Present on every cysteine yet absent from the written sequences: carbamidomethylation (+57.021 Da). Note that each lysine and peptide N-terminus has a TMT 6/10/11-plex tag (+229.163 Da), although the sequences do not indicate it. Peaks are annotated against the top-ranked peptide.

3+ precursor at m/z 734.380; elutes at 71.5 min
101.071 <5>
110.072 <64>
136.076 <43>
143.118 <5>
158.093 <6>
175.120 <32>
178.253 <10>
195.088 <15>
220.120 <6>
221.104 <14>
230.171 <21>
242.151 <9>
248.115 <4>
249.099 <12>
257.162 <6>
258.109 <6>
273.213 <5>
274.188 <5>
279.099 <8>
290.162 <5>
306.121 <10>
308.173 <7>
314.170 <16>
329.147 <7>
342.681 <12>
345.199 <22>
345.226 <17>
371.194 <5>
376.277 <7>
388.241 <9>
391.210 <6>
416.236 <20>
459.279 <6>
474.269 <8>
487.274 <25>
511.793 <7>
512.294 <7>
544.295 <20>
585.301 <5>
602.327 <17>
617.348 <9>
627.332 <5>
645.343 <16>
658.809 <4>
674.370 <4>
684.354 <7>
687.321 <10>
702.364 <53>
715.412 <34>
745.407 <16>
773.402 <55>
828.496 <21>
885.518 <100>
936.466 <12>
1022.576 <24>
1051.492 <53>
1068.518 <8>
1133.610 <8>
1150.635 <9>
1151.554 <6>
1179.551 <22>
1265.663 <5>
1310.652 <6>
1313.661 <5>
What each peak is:
885.518 y8
110.072 immonium H
773.402 b7
1051.492 b9
702.364 b6
136.076 immonium Y
715.412 y6
175.120 y1
487.274 b3
1022.576 y9
1179.551 b10
345.199 b1
828.496 y7
230.171 cleaved tag
544.295 b4
416.236 b2
602.327 y5
345.226 y3
645.343 b5
745.407 a7
195.088 int. HG
936.466 b8
687.321 b12^2
1150.635 y10
242.151 int. IQ
388.241 a2
617.348 a5
279.099 int. YD
1133.610 y10-17
474.269 y4
684.354 b6-18
308.173 int. HGI
512.294 y9^2 M+1
329.147 int. QEA
511.793 y9^2
158.093 y1-17
258.109 int. QE
1151.554 a10
257.162 y2-17
459.279 a3
101.071 immonium Q
1265.663 y11
585.301 y5-17
274.188 y2
627.332 b5-18
371.194 int. IQE
658.809 b11^2
674.370 a6
Interpretation: DAAGTGAYDQHGIIQEAVR
Match confidence: almost certain
PTMs: only the fixed ones; Monoisotopic mass: 2200.1075 Da; Matched intensity: 87%; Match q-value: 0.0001; From protein: Delta-aminolevulinic acid dehydratase (Dhaf_3351, B8G2L9); Position in protein: 85-103; Protein's organism: Desulfitobacterium hafniense; Neutral mass: 2200.118 Da; Residues the ladder does not order: none

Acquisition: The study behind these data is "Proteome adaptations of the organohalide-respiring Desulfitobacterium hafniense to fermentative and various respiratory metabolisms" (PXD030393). Taxonomy: Desulfitobacterium hafniense DCB-2. Sample conditions: strain: DCB-2; material: cells; extract: OFF-Gel peptide fraction; fraction: 01. Digestion: trypsin. Run on Orbitrap Fusion Lumos, fragmented with HCD.